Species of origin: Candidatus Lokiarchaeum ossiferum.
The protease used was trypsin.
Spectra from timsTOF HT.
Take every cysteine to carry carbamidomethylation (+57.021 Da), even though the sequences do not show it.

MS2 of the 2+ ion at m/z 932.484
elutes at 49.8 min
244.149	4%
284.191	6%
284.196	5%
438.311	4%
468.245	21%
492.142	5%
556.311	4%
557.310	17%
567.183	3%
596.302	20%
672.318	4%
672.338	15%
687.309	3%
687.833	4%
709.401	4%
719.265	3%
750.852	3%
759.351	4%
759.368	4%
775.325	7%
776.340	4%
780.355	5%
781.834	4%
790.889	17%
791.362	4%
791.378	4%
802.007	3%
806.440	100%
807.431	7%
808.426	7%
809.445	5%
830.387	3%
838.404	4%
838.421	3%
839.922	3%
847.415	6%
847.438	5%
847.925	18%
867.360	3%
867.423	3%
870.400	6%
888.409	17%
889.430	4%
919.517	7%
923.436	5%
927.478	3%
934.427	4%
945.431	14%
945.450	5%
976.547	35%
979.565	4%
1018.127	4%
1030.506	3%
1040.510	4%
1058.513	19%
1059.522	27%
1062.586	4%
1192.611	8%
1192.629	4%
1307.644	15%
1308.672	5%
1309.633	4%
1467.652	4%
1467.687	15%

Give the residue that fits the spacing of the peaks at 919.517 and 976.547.
gap=57.030; residue=glycine (G); residue mass=57.021

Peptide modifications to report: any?
No, there is none to report.

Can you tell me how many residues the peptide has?
The peptide has 17 residues.

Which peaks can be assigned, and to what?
[(468.245, "y(4)"), (596.302, "y(5)"), (806.440, "y(7)"), (919.517, "y(8)"), (976.547, "y(9)"), (1192.629, "y(11)"), (1307.644, "y(12)"), (1467.687, "y(13)"), (790.889, "y(14) 2+"), (284.196, "b(3)"), (557.310, "b(5)"), (672.338, "b(6)"), (759.368, "b(7)"), (888.409, "b(8)"), (945.431, "b(9)"), (1058.513, "b(10)"), (838.421, "y(15)-H2O 2+"), (870.400, "b(8)-H2O"), (1040.510, "b(10)-H2O"), (492.142, "int(CDSE)")]

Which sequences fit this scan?
AVIICDSEGLPIQSSFK
P(correct): 99%
Alternatives: none close

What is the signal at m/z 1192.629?
At m/z 1192.629 the ion is y(11), which denotes the last 11 residues (SEGLPIQSSFK), charge 1+.

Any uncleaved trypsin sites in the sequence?
No, none.